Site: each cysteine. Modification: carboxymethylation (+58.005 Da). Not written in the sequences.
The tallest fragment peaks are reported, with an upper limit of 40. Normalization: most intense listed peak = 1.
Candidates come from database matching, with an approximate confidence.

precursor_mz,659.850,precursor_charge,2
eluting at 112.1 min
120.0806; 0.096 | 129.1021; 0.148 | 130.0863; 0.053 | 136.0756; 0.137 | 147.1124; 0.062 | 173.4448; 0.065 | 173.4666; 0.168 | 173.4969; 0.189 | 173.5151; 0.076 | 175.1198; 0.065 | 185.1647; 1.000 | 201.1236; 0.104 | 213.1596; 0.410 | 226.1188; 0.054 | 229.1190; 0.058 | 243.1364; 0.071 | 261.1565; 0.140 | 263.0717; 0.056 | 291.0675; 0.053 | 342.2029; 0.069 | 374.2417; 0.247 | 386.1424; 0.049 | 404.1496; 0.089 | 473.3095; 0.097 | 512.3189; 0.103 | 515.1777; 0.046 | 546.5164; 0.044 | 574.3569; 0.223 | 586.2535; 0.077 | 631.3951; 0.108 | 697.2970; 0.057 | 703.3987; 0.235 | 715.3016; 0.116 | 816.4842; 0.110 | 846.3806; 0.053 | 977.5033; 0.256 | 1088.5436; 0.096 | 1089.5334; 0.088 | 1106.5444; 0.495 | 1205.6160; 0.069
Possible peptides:
  LVECLETVLNK - 0.99
PTMs: only the fixed ones | Intensity explained: 73% | Cleavages seen: 10 of 10 | Protein match: AP-2 complex subunit alpha-1 (AP2A1, O95782) | Residues: 280-290 | Protein's organism: Homo sapiens | Neutral mass: 1317.685 Da | Order not fixed by the main ion series: none
Assignments:
120.0806; 0.096 n/a | 129.1021; 0.148 y1-H2O | 130.0863; 0.053 y1-NH3 | 136.0756; 0.137 n/a | 147.1124; 0.062 y1 | 173.4448; 0.065 n/a | 173.4666; 0.168 n/a | 173.4969; 0.189 n/a | 173.5151; 0.076 n/a | 175.1198; 0.065 n/a | 185.1647; 1.000 a2 | 201.1236; 0.104 int(TV) | 213.1596; 0.410 b2 | 226.1188; 0.054 n/a | 229.1190; 0.058 int(VE) | 243.1364; 0.071 int(LE) | 261.1565; 0.140 y2 | 263.0717; 0.056 int(EC-CO) | 291.0675; 0.053 int(EC) | 342.2029; 0.069 b3 | 374.2417; 0.247 y3 | 386.1424; 0.049 n/a | 404.1496; 0.089 int(ECL) | 473.3095; 0.097 y4 | 512.3189; 0.103 n/a | 515.1777; 0.046 n/a | 546.5164; 0.044 n/a | 574.3569; 0.223 y5 | 586.2535; 0.077 n/a | 631.3951; 0.108 n/a | 697.2970; 0.057 n/a | 703.3987; 0.235 y6 | 715.3016; 0.116 n/a | 816.4842; 0.110 y7 | 846.3806; 0.053 b7 | 977.5033; 0.256 y8 | 1088.5436; 0.096 y9-H2O | 1089.5334; 0.088 n/a | 1106.5444; 0.495 y9 | 1205.6160; 0.069 y10

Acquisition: Organism(s): Homo sapiens. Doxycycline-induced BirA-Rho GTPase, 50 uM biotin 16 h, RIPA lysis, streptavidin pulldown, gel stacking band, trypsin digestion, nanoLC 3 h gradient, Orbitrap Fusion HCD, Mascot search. Sample conditions: material: immortalized podocytes, streptavidin pulldown. Digestion of the proteins employed trypsin. For these measurements the instrument was Orbitrap Fusion.